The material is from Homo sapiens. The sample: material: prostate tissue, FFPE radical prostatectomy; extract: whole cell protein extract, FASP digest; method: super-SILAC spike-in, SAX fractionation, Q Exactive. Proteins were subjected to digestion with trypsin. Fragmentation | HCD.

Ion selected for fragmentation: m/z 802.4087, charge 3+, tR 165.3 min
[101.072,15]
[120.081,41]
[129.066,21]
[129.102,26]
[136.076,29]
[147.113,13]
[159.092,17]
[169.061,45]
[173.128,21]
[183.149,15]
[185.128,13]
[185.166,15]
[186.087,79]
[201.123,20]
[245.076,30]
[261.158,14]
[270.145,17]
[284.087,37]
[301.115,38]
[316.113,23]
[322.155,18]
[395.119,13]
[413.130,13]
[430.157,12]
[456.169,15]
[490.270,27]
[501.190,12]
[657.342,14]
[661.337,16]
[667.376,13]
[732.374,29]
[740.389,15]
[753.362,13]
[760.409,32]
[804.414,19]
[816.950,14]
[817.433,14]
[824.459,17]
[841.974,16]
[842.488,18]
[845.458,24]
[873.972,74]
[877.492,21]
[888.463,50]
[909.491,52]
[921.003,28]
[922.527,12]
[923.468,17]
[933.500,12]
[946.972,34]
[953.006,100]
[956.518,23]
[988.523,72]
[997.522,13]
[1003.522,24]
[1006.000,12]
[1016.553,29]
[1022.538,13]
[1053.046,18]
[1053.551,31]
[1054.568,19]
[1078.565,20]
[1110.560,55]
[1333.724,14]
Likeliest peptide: GQDEASAGGIWGFIKGVAGNPM[Oxidation]VK
Estimated confidence: 99%
Modifications: oxidation on M22
Elemental formula: C106H165N29O33S
Calculated mass: 2404.1845 Da
Precursor mass error: +8.2 ppm
Bond coverage: 16 of 23
Organism: Homo sapiens
Precursor neutral mass: 2404.204 Da
Residues whose order the peaks leave open: G1-Q2, G12-I14, G16-V17, G19-N20, P21-V23
Peaks accounted for: 101.072 [Q immonium], 120.081 [F immonium], 129.066 [internal-AG], 129.102 [y1-H2O], 147.113 [y1], 159.092 [W immonium], 169.061 [b2-NH3], 186.087 [b2], 245.076 [internal-DE], 261.158 [internal-FI], 284.087 [b3-NH3], 301.115 [b3], 316.113 [internal-DEA], 413.130 [b4-NH3], 430.157 [b4], 490.270 [y4], 501.190 [b5], 661.337 [y6], 667.376 [y13 2+], 732.374 [y7], 760.409 [y14 2+], 816.950 [y15 2+], 824.459 [y9-CH4SO], 841.974 [y17-CH4SO 2+], 845.458 [y16 2+], 873.972 [y17 2+], 877.492 [y18-CH4SO 2+], 888.463 [y9], 909.491 [y18 2+], 921.003 [y19-CH4SO 2+], 953.006 [y19 2+], 988.523 [y20 2+], 1016.553 [y10], 1053.046 [y21 2+], 1053.551 [y21 2+ iso1], 1078.565 [y22-CH4SO 2+], 1110.560 [y22 2+], 1333.724 [y13]